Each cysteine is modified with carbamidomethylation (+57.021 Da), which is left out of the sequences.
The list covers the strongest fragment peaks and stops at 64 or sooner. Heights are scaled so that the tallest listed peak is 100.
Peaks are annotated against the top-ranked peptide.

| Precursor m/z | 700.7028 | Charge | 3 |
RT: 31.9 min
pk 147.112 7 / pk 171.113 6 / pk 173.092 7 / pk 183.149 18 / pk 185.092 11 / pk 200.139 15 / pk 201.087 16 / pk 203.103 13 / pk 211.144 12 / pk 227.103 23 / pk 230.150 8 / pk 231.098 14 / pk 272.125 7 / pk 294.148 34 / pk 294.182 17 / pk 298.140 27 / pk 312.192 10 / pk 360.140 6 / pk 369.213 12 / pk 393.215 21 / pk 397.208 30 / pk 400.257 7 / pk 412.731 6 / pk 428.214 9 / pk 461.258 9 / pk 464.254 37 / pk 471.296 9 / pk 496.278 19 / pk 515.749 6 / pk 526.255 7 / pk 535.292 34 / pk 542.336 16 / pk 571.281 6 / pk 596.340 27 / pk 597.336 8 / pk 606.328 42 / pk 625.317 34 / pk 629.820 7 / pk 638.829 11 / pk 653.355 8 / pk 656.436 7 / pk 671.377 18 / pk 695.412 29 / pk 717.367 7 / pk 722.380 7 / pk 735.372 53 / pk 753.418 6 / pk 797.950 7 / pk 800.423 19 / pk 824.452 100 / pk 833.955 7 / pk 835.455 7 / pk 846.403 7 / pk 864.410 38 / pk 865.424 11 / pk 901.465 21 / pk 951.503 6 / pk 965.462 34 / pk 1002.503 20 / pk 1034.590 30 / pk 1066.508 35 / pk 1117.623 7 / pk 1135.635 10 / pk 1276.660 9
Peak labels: y1 at 147.112; y2 at 294.148; y3 at 393.215; y4 at 464.254; y5 at 535.292; y6 at 606.328; y7 at 735.372; y8 at 864.410; y9 at 965.462; y10 at 1066.508; y12++ at 638.829; b2 at 200.139; b6 at 596.340; b7 at 695.412; b8 at 824.452; b8++ at 412.731; b9++ at 461.258; b10 at 1034.590; b11 at 1135.635; y2-CH4SO at 230.150; y4-CH4SO at 400.257; y5-CH4SO at 471.296; y7-CH4SO at 671.377; y7-H2O at 717.367; y8-H2O at 846.403; y9-CH4SO at 901.465; y12-H2O++ at 629.820; b11-H2O at 1117.623; int(AV) at 171.113; int(EA-CO) at 173.092; int(PL-CO) at 183.149; int(TT-H2O) at 185.092; int(EA) at 201.087; int(TT) at 203.103; int(PL) at 211.144; int(PE) at 227.103; int(TE) at 231.098; int(EAA) at 272.125; int(PLT-H2O) at 294.182; int(PEA) at 298.140; int(PLT) at 312.192; int(TEE) at 360.140; int(PEAV) at 397.208; int(PEAVV) at 496.278; int(PEAVVE) at 625.317
Leading candidate: AKPEAVVEPLTTEEAAAVM(ox)K [almost certain, 99%]
Elemental formula: C91H154N22O32S; Calculated monoisotopic mass: 2099.0820 Da; Mass error: +2.2 ppm; Protein match: Glycolate oxidase, subunit GlcD (ANACAC_01345, B0MCQ3); Species: Anaerostipes caccae; Neutral mass: 2099.087 Da; Order taken from the database: A1-K2, P3-V6

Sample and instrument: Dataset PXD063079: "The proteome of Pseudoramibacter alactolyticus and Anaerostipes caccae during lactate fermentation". Species in the dataset: Anaerostipes caccae and Pseudoramibacter alactolyticus. The peptides result from digestion with trypsin. The fragmentation method was HCD, and the measurements were made on Q Exactive.